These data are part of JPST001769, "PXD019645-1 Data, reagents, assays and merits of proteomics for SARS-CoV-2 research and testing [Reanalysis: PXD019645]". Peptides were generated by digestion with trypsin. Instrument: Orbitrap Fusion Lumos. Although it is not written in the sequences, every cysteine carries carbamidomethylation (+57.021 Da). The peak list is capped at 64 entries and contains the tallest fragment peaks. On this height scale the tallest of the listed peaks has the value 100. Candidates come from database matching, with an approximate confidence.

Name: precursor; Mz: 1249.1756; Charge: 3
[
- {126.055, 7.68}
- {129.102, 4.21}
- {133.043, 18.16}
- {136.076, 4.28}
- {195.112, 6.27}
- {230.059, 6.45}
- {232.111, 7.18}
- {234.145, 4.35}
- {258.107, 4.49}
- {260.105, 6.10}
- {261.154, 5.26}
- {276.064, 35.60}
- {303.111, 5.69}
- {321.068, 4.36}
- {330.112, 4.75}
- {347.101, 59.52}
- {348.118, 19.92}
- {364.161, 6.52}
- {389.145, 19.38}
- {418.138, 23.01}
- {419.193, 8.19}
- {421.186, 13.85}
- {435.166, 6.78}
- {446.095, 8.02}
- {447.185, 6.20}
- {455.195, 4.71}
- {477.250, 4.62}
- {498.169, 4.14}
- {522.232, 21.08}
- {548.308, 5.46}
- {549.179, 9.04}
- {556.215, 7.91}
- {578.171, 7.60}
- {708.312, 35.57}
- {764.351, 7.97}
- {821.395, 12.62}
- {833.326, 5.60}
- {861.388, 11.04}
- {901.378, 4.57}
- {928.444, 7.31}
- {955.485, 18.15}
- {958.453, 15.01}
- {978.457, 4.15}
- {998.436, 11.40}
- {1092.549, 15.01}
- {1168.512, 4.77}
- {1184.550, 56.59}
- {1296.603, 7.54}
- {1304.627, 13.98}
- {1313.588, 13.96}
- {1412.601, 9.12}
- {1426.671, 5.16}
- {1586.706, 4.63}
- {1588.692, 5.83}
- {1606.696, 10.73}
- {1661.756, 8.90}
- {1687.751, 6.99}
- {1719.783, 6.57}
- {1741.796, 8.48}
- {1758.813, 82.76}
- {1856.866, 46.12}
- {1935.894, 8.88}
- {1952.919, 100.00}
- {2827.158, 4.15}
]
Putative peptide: CDAACVELGNCCLDYQETCIEPEHIWTCNK [99%]
Calculated mass: 3744.5081 Da
Precursor mass error: -0.8 ppm
Cleavages seen: 17 of 29
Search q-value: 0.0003
Measured neutral mass: 3744.505 Da
Ions assigned: 129.102 y1-18, 133.043 a1, 136.076 imm Y, 258.107 DAA internal, 261.154 y2, 276.064 b2, 303.111 AAC internal, 347.101 b3, 364.161 PEH internal, 389.145 CVE internal, 418.138 b4, 421.186 y3, 522.232 y4, 549.179 CCLD internal, 578.171 b5, 708.312 y5, 821.395 y6, 958.453 y7, 1168.512 y18^2, 1184.550 y9, 1313.588 y10, 1426.671 y11, 1586.706 y12, 1687.751 y13, 2827.158 y22